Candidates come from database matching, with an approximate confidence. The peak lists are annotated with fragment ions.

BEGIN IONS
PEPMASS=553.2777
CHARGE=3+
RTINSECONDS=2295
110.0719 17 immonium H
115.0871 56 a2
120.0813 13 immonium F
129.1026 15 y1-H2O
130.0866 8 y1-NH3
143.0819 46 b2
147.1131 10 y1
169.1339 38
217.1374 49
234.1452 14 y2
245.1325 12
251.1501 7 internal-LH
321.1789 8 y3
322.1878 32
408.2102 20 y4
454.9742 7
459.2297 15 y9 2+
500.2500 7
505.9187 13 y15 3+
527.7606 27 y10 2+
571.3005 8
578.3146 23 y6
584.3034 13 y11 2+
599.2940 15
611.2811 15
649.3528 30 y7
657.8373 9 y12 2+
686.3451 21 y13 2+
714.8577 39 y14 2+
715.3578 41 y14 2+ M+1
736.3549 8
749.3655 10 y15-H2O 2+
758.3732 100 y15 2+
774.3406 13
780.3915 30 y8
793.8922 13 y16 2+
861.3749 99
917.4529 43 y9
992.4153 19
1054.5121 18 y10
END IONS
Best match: AASGGFLHHMAGLSSSK [0.99]
Mods: none
Chemical formula: C71H112N22O22S
Precursor mass error: +4.2 ppm
Intensity explained: 67%
Bonds covered: 15 of 16
Taxon: Homo sapiens
Observed mass: 1656.811 Da
Stretches of unproven order: G12-L13

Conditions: Taxon: Homo sapiens. Fragmentation type: HCD.